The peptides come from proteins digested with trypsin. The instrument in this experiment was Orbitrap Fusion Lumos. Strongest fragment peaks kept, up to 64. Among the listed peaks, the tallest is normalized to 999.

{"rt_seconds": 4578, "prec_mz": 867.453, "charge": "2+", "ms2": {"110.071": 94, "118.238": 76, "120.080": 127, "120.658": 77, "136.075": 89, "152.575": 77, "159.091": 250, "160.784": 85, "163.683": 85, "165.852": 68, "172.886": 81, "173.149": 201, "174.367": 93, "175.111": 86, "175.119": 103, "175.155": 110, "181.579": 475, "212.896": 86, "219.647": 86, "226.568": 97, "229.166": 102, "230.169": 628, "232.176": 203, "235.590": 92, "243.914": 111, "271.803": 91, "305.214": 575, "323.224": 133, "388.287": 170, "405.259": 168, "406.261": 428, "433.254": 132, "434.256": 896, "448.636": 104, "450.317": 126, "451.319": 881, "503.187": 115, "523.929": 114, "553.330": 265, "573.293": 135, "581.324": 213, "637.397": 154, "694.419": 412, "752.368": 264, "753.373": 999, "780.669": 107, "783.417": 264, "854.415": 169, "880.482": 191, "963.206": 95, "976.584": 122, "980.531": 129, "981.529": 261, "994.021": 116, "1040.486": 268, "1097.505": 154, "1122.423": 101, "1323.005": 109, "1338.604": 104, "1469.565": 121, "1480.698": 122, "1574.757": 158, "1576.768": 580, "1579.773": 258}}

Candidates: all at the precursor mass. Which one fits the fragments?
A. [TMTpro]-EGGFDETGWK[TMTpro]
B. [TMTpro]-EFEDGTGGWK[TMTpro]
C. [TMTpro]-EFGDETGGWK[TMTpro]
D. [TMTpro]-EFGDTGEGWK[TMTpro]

Answer: D ([TMTpro]-EFGDTGEGWK[TMTpro]).

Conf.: 0.99
Interpreted peaks:
y1: 451.319
y2: 637.397
y3: 694.419
y5: 880.482
y6: 981.529
b1: 434.256
b2: 581.324
b4: 753.373
b5: 854.415
b7: 1040.486
b8: 1097.505
a1: 406.261
a2: 553.330
immonium F: 120.080
immonium W: 159.091
tag ion: 305.214